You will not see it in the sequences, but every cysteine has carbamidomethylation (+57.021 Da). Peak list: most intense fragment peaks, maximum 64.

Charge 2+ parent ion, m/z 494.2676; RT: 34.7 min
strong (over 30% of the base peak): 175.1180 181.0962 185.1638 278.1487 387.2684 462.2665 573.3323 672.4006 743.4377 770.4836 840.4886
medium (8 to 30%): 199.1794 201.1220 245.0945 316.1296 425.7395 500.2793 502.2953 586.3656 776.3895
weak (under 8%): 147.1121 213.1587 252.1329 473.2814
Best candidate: M[Oxidation]PAVADLVR
P(correct): 99%
Calculated mass: 986.5219 Da
Mass error: -1.3 ppm
Intensity explained: 76%
Annotated peaks: y1 = 175.1180; b2-CH4SO = 181.0962; LV-CO internal = 185.1638; LV internal = 213.1587; b2 = 245.0945; b3-CH4SO = 252.1329; b3 = 316.1296; y3 = 387.2684; p-CH4SO++ = 462.2665; y4 = 502.2953; y5 = 573.3323; y6 = 672.4006; y7 = 743.4377; y8 = 840.4886

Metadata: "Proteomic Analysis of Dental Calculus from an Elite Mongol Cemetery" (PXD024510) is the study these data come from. Experimental condition: organism: Homo sapiens; material: dental calculus (archaeological); extract: SP3 protein extraction, trypsin digest. The sample was digested using trypsin. The measurements were made on Q Exactive.